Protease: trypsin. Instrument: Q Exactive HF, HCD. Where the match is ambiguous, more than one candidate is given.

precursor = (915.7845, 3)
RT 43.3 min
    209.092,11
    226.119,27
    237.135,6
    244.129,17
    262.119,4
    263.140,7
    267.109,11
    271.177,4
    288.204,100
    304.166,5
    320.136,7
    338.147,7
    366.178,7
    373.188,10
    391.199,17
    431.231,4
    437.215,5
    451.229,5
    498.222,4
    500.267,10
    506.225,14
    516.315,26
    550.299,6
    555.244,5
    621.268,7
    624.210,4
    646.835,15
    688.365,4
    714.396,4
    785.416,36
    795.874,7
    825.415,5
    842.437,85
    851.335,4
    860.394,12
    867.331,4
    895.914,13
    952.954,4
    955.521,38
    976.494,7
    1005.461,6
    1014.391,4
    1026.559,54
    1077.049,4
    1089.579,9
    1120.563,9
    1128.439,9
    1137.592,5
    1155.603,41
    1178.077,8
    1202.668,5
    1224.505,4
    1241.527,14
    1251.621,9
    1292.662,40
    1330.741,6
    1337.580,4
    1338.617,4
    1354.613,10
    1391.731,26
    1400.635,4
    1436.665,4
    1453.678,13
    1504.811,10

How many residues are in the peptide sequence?
24 residues.

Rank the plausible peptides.
DKFDSC[+57.0215]NFNLIVHEAIGPGDLDLR (firm)

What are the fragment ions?
226.119 -> b2-H2O, 237.135 -> int. VH, 244.129 -> b2, 262.119 -> int. NF, 267.109 -> int. HE, 271.177 -> y2-NH3, 288.204 -> y2, 320.136 -> int. HEA-H2O, 338.147 -> int. HEA, 366.178 -> int. VHE, 373.188 -> b3-H2O, 391.199 -> b3, 437.215 -> int. VHEA, 451.229 -> int. HEAI, 498.222 -> int. PGDLD, 506.225 -> b4, 516.315 -> y4, 621.268 -> b10²⁺, 646.835 -> y12²⁺, 688.365 -> y6, 785.416 -> y7, 795.874 -> b13²⁺, 825.415 -> y8-NH3, 842.437 -> y8, 860.394 -> b14²⁺, 867.331 -> b7, 895.914 -> b15²⁺, 955.521 -> y9, 1014.391 -> b8, 1026.559 -> y10, 1077.049 -> y19²⁺, 1120.563 -> y20²⁺, 1128.439 -> b9, 1137.592 -> y11-H2O, 1155.603 -> y11, 1178.077 -> y21²⁺, 1224.505 -> b10-NH3, 1241.527 -> b10, 1251.621 -> y22²⁺, 1292.662 -> y12, 1337.580 -> b11-NH3, 1354.613 -> b11, 1391.731 -> y13, 1436.665 -> b12-NH3, 1453.678 -> b12, 1504.811 -> y14

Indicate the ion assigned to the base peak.
The peak at m/z 288.204 is y2: the last 2 residues (LR), charge 1+.

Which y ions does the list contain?
y2, y4, y6, y7, y8, y9, y10, y11, y12, y13, y14, y19, y20, y21 and y22.

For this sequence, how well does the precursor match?
We calculate m/z 915.7815, so the error is +3.2 ppm.

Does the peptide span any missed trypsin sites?
Count: 1. Location: after K2.